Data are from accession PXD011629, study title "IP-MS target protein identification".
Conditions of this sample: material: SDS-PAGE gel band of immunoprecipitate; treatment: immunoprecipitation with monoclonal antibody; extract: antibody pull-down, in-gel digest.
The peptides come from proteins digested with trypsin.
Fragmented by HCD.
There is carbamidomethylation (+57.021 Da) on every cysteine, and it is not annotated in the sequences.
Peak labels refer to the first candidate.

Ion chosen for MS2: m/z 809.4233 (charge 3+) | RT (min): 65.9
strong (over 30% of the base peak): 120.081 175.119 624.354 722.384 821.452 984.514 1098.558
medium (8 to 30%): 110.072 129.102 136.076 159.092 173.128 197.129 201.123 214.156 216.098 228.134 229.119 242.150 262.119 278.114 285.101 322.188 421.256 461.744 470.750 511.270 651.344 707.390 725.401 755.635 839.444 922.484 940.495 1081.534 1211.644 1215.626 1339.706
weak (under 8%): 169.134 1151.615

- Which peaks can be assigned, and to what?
  immonium H at 110.072; immonium F at 120.081; immonium Y at 136.076; y1 at 175.119; EV-CO internal at 201.123; TN internal at 216.098; IN internal at 228.134; EV internal at 229.119; GAI internal at 242.150; NY internal at 278.114; b2 at 285.101; y2 at 322.188; y3 at 421.256; b8-H2O^2 at 461.744; b8^2 at 470.750; b4 at 511.270; b5 at 624.354; y5 at 651.344; b6-H2O at 707.390; y6 at 722.384; b6 at 725.401; y7 at 821.452; b7 at 839.444; b8-H2O at 922.484; b8 at 940.495; y8 at 984.514; y9-NH3 at 1081.534; y9 at 1098.558; b11-CH4SO at 1151.615; y10 at 1211.644; b11 at 1215.626; y12 at 1339.706

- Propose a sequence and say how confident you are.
  HM(ox)LLLTNTFGAINYVATEVFR (confidence 99%)

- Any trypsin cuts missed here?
  The peptide contains none.